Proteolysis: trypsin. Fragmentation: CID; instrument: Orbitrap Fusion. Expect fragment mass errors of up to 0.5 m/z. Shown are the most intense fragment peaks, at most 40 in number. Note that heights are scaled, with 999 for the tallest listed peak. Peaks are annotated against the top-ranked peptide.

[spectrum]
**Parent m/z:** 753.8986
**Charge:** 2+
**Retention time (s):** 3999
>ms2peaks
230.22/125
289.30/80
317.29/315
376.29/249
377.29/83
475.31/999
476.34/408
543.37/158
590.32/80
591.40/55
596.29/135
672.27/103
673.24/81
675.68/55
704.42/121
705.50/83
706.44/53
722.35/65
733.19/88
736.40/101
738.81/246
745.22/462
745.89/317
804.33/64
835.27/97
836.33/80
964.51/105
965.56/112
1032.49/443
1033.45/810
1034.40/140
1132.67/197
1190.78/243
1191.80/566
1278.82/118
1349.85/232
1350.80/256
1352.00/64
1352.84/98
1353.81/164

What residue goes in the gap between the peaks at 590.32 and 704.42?
The peaks are 114.10 apart, matching asparagine (N) with residue mass 114.04.

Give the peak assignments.
y1 376.29
y2 475.31
y3 590.32
y4 704.42
y6 964.51
y8 1190.78
y8^2 596.29
b1 317.29
b3 543.37
b4 672.27
b7 1032.49
a1 289.30
parent-18^2 745.22
y1 13C 377.29
y2 13C 476.34

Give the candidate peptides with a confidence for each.
* (tmt)-SPEEMNDVK(tmt) - high, 99%

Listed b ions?
b1, b3, b4 and b7.